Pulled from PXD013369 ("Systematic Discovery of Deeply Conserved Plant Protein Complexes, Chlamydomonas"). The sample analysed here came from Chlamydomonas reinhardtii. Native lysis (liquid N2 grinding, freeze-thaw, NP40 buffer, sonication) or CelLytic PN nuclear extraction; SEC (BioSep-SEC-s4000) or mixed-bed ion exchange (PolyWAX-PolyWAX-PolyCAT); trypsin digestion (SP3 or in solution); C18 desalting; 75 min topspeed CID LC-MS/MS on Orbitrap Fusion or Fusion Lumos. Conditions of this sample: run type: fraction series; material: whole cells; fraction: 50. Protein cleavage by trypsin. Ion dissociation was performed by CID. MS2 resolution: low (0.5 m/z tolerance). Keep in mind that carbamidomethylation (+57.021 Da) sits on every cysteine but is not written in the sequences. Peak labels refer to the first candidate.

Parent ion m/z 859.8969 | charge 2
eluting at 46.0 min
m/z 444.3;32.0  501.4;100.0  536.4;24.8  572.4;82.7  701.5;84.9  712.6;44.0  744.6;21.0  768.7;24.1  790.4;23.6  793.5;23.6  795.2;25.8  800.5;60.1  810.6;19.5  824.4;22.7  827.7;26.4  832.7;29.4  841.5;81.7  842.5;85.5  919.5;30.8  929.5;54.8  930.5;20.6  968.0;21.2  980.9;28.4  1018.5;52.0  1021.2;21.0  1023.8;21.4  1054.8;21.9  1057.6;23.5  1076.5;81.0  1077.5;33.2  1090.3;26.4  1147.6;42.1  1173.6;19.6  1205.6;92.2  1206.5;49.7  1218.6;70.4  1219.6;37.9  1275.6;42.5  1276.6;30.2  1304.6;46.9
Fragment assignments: 444.3 [y4], 501.4 [y5 +G], 572.4 [y6 +A], 701.5 [y7 +E], 800.5 [y8 +V], 929.5 [y9 +E], 1076.5 [y10 +F], 1205.6 [y11 +E], 1304.6 [y12 +V], 790.4 [b7], 919.5 [b8 +E], 1018.5 [b9 +V], 1147.6 [b10 +E], 1218.6 [b11 +A], 1275.6 [b12 +G], 930.5 [y9 M+1], 1077.5 [y10 M+1], 1206.5 [y11 M+1], 1219.6 [b11 M+1], 1276.6 [b12 M+1]
Possible identities:
  EGEVVEFEVEAGPDGR (confident, 99%)
Molecular formula: C73H111N19O29
Error: -0.2 ppm
Matched intensity: 64%
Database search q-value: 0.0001
Source protein: Putative nucleic acid binding protein (Nab1, Q8GV23)
Protein's organism: Chlamydomonas reinhardtii
Residues the ladder does not order: E1-V4, P13-R16